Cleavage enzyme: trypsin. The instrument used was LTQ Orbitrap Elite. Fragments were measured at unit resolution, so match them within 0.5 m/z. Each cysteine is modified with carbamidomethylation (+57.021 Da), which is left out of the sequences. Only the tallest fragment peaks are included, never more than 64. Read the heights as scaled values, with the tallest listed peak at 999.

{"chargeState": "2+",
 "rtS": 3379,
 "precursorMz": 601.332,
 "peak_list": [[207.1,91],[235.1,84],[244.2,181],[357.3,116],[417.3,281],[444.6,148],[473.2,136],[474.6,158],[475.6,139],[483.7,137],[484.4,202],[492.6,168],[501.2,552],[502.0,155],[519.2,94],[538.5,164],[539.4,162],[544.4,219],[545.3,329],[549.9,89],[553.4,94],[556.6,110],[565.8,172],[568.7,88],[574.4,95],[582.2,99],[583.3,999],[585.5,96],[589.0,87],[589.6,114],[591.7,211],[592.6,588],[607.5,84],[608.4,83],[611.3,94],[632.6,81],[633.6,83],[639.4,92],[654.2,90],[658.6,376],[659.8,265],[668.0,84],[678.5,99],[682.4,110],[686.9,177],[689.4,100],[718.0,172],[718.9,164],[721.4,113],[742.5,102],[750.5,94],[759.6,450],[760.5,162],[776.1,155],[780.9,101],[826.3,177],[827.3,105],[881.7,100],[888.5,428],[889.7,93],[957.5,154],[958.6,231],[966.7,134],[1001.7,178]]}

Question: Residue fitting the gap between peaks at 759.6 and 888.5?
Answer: Gap: 128.9 | Match: glutamate (E) | Residue mass: 129.0

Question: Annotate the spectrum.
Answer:
417.3,y3 +NQR
545.3,y4 +K
658.6,y5 +L
759.6,y6 +T
888.5,y7 +E
1001.7,y8 +I
501.2,y8^2+
544.4,b5
742.5,y6-NH3
639.4,b6-H2O
592.6,prec-H2O^2+
760.5,y6 isotope
889.7,y7 isotope

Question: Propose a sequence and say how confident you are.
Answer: AEIETLKNQR
Assignment confidence: 99%
Other possibilities: none found

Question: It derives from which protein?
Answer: Keratin, type II cytoskeletal 8 (KRT8, A0A8C0TLW9), residues 327 to 336; it is shared, with other genes numbering 1.

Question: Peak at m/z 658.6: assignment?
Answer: m/z: 658.6 | Ion: y5 | Description: the last 5 residues (LKNQR), charge 1+

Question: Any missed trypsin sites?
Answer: 1; cleavage was missed after K7.